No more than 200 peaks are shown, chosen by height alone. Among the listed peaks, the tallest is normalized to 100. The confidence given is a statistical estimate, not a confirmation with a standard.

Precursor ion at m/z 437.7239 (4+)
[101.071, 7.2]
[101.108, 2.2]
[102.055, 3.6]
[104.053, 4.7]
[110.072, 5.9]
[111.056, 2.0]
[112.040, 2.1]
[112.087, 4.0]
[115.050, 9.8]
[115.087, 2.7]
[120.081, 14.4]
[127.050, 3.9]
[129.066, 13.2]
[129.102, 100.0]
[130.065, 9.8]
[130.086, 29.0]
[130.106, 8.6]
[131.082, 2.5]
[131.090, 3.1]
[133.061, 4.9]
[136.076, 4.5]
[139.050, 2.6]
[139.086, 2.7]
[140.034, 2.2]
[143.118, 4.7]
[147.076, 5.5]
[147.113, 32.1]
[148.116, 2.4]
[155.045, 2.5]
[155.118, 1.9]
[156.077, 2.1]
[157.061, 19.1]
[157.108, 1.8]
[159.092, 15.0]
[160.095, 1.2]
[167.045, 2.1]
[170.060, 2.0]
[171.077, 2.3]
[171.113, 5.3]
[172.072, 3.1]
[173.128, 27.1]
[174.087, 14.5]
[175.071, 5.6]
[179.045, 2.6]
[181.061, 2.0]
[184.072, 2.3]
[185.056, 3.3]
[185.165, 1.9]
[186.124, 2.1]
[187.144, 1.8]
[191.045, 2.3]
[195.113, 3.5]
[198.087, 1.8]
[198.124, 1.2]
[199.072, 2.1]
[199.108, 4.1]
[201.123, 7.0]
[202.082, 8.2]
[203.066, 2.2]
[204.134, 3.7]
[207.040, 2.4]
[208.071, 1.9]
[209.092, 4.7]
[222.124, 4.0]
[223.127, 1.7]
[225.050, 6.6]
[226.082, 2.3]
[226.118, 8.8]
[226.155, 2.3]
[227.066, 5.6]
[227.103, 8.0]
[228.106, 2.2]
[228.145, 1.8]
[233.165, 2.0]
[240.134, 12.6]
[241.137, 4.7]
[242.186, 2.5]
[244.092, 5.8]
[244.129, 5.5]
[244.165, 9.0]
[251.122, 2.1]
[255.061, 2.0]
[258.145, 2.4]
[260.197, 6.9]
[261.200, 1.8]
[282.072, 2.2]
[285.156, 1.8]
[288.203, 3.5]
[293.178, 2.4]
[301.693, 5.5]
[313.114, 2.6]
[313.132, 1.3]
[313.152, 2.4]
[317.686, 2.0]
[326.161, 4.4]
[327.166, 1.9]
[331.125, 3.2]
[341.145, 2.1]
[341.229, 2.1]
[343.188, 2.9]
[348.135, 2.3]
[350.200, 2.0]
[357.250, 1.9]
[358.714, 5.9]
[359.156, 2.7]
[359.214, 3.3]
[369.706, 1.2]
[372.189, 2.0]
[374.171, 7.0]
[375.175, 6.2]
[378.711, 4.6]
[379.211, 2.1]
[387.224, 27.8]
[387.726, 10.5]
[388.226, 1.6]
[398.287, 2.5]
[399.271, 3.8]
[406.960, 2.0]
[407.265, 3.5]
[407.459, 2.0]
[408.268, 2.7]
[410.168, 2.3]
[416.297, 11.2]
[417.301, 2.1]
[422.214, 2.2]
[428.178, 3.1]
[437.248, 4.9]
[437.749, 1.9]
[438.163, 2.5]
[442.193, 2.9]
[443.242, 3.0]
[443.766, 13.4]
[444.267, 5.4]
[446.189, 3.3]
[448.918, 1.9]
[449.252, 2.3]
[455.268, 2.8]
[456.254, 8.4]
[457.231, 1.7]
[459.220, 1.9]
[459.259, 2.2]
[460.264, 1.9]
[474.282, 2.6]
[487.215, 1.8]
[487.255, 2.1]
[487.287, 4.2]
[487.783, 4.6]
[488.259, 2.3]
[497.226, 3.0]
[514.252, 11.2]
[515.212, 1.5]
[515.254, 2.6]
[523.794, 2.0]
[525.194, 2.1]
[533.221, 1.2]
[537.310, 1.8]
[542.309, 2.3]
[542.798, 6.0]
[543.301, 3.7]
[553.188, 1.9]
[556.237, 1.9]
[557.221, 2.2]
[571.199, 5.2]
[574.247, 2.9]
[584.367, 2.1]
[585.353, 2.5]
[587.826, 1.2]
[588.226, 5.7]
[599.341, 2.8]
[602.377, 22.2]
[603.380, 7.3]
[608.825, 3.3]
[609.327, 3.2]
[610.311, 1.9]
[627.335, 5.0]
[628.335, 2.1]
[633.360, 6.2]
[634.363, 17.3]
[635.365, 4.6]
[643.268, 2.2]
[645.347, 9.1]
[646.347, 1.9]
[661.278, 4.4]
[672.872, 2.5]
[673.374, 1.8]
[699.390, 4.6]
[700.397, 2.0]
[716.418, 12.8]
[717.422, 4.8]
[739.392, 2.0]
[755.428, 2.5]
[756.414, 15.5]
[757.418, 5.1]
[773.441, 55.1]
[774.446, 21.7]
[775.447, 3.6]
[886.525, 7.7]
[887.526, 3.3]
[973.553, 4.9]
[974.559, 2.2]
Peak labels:
- 147.11: y1 +K
- 260.20: y2 +I
- 416.30: y3 +R
- 602.38: y4 +W
- 301.69: y4²⁺
- 716.42: y5 +N
- 358.71: y5²⁺
- 773.44: y6 +G
- 387.22: y6²⁺
- 886.53: y7 +L
- 443.77: y7²⁺
- 973.55: y8 +S
- 487.29: y8²⁺
- 608.83: y10²⁺ +DQ
- 672.87: y11²⁺ +K
- 448.92: y11³⁺
- 487.26: y12³⁺ +D
- 202.08: b2 +NS
- 129.10: y1-H2O
- 130.09: y1-NH3
- 242.19: y2-H2O
- 398.29: y3-H2O
- 399.27: y3-NH3
- 584.37: y4-H2O
- 585.35: y4-NH3
- 293.18: y4-NH3²⁺
- 699.39: y5-NH3
- 350.20: y5-NH3²⁺
- 756.41: y6-NH3
- 378.71: y6-NH3²⁺
- 542.31: y9-H2O²⁺
- 542.80: y9-NH3²⁺
- 184.07: b2-H2O
- 185.06: b2-NH3
- 515.21: b5-NH3
- 174.09: a2
- 240.13: SLG-H2O internal
- 258.15: SLG internal
- 285.16: LGN internal
- 313.11: DQS-H2O internal
- 331.13: DQS internal
- 359.16: DKD internal
- 372.19: KDQ internal
- 446.19: SDKD internal
- 457.23: NWR internal
- 459.22: KDQS internal
- 487.22: DKDQ internal
- 514.25: GNWR internal
- 101.07: immonium Q
- 101.11: immonium K
- 112.09: immonium R-NH3
- 159.09: immonium W
- 130.11: y1-H2O+i
- 131.09: y1-NH3+i
- 148.12: y1+i
- 160.10: immonium W+i
- 241.14: SLG-H2O internal+i
- 261.20: y2+i
- 359.21: y5²⁺+i
- 379.21: y6-NH3²⁺+i
- 387.73: y6²⁺+i
- 388.23: y6²⁺+2i
- 417.30: y3+i
- 444.27: y7²⁺+i
- 449.25: y11³⁺+i
- 515.25: GNWR internal+i
- 543.30: y9-NH3²⁺+i
- 603.38: y4+i
- 609.33: y10²⁺+i
- 673.37: y11²⁺+i
- 700.40: y5-NH3+i
- 717.42: y5+i
- 757.42: y6-NH3+i
- 774.45: y6+i
- 775.45: y6+2i
- 887.53: y7+i
- 974.56: y8+i
Best match: NSSDKDQSLGNWRIK (prob. 0.99)
Precursor error: +0.9 ppm; Explained intensity: 56%; Cleavages seen: 12 of 14; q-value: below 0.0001

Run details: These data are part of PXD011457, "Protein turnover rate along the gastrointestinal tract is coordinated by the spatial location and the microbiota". The sample derives from Mus musculus. The proteins were cleaved with trypsin. These are HCD spectra.